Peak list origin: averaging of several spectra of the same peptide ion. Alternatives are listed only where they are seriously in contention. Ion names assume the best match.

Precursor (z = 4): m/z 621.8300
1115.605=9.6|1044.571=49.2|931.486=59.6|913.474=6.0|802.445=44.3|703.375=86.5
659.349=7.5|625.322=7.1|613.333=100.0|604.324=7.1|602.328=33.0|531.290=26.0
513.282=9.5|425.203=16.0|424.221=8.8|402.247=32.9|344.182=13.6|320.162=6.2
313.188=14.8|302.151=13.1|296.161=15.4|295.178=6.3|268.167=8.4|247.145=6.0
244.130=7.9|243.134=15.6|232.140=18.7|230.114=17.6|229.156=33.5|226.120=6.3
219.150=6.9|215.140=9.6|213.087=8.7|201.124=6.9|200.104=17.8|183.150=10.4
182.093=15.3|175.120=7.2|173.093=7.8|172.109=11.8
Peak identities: 175.120 y1 +R | 232.140 y2 +G | 402.247 y4 +GI | 531.290 y5 +E | 602.328 y6 +A | 703.375 y7 +T | 802.445 y8 +V | 931.486 y9 +E | 1044.571 y10 +I | 1115.605 y11 +A | 513.282 y5-H2O | 913.474 y9-H2O | 613.333 y12-H2O 2+ | 172.109 int(QA-CO) | 173.093 int(TA) | 200.104 int(QA) | 201.124 int(VT) | 213.087 int(DP) | 215.140 int(IE-CO) | 219.150 int(FV-CO) | 226.120 int(PQ) | 243.134 int(IE) | 247.145 int(FV) | 313.188 int(IQA)
Call: (succ)-ATFVVDPQGIIQAIEVTAEGIGR (probable, 90%)
Chemical formula: C110H178N28O37
Calculated monoisotopic mass: 2483.2908 Da
Intensity explained: 75%
Bonds covered: 10 of 22
Taxon: Escherichia coli

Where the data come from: The specimen is from Escherichia coli. Method used for fragmentation: HCD.